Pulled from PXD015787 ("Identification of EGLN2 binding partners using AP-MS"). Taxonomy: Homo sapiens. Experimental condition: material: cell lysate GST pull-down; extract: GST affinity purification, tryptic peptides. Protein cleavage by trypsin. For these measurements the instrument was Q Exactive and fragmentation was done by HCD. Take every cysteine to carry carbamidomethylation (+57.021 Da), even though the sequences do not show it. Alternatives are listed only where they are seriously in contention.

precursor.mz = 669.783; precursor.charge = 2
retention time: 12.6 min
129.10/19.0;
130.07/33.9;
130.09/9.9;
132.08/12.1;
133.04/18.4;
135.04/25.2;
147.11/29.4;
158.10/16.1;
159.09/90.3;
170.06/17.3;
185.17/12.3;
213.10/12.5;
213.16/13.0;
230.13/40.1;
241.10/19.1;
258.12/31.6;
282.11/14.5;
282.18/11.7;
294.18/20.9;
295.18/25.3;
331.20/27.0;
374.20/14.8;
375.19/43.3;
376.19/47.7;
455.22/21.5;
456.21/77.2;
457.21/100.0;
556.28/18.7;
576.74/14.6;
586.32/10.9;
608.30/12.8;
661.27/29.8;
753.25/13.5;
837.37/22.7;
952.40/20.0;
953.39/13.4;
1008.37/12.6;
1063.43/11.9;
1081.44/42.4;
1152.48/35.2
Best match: WAEDGGDAPSPSK + a sodium ion in place of a proton (+21.982 Da) (site open) (90%)
Organism: Homo sapiens
Fragment matches:
mz,ion
129.10,y1-18
130.09,y1-17
147.11,y1
159.09,immonium W
230.13,a2
258.12,b2
331.20,y3
576.74,y12^2
586.32,y6
661.27,precursor-17^2
753.25,b7
837.37,y9
952.40,y10
1008.37,b10
1063.43,y11-18
1081.44,y11
1152.48,y12